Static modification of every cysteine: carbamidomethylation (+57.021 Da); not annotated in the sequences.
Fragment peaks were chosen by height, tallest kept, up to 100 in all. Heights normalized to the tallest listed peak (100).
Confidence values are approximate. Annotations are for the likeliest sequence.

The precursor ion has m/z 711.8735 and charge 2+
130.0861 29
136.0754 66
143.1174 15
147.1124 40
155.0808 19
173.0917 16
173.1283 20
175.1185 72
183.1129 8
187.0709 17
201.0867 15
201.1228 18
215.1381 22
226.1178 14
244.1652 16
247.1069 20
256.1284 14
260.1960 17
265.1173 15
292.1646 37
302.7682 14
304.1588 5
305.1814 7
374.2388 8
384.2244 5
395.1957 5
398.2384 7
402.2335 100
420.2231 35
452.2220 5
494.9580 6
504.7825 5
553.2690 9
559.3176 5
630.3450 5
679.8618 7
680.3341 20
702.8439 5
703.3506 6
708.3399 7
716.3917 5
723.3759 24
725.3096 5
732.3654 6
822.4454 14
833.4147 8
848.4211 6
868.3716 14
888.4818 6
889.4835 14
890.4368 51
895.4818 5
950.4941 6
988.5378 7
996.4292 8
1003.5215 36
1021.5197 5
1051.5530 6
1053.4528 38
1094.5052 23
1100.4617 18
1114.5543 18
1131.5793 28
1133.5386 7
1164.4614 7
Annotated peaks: 402.2335 is y4 | 136.0754 is immonium Y | 890.4368 is y9 | 147.1124 is y1 | 292.1646 is b2 | 1003.5215 is y10 | 420.2231 is b3 | 130.0861 is y1-NH3 | 1131.5793 is y11 | 155.0808 is internal PG | 1114.5543 is y11-NH3 | 256.1284 is internal PGT | 833.4147 is y8 | 305.1814 is y3 | 732.3654 is y7 | 1021.5197 is b9 | 630.3450 is y12(2+) | 384.2244 is y4-H2O
Peptide call: YKQIGTCGLPGTK (0.99)
Modifications: only the fixed ones
Chemical formula: C62H103N17O19S
Mass error: -0.9 ppm
Intensity explained: 45%
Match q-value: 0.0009

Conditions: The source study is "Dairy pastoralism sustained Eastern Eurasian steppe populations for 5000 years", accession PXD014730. Recorded for this sample: organism: Homo sapiens (ancient); material: dental calculus; extract: demineralized, SP3 protein extraction. The enzyme used for digestion was trypsin. Instrument: Q Exactive.